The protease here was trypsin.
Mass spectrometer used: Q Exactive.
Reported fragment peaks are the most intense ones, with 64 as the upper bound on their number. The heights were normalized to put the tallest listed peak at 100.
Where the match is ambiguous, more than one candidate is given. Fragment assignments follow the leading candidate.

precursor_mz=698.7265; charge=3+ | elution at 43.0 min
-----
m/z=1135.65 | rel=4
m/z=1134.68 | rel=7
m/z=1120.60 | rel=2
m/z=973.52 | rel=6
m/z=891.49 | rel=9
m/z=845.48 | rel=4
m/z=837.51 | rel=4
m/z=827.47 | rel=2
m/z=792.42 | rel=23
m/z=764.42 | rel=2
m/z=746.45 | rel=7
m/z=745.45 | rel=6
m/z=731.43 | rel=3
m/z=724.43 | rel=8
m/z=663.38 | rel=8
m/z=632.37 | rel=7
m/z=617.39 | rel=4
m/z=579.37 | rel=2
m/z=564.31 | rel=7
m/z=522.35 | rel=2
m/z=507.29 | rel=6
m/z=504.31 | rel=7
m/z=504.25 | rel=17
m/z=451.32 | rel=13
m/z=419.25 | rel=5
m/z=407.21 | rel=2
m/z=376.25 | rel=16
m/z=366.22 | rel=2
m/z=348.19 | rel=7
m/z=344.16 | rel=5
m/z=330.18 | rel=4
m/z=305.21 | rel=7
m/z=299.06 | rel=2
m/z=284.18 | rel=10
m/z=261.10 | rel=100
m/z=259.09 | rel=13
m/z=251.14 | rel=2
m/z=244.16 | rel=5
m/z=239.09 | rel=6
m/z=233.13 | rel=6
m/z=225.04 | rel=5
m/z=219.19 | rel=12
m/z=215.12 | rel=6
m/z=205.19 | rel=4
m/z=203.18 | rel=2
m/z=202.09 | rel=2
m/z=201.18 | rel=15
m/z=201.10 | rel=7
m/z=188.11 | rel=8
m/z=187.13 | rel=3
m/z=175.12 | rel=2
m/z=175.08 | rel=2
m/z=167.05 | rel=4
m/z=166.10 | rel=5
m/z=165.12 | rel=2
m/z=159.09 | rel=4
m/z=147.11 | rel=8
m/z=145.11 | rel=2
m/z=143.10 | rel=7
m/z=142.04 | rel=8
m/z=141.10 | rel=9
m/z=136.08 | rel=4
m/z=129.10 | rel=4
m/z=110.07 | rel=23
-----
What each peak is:
451.32 → y1 +K[iTRAQ8plex]
724.43 → y3 +SW
837.51 → y4 +I
419.25 → b1 +[iTRAQ8plex]-N
632.37 → b3 +VN
731.43 → b4 +V
973.52 → b6 +QN
1120.60 → b7 +F
110.07 → imm H
159.09 → imm W
305.21 → intact tag
Top hit: [iTRAQ8plex]-NVNVQNFHISWK[iTRAQ8plex] - 0.99
Mods: an iTRAQ 8-plex tag on the N-terminus and an iTRAQ 8-plex tag on K12; Molecular formula: C82[13C]14H148N26[15N]2O24; Precursor error: -2.6 ppm; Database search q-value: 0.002; Stretches of unproven order: V2-N3, Q5-N6, S10-W11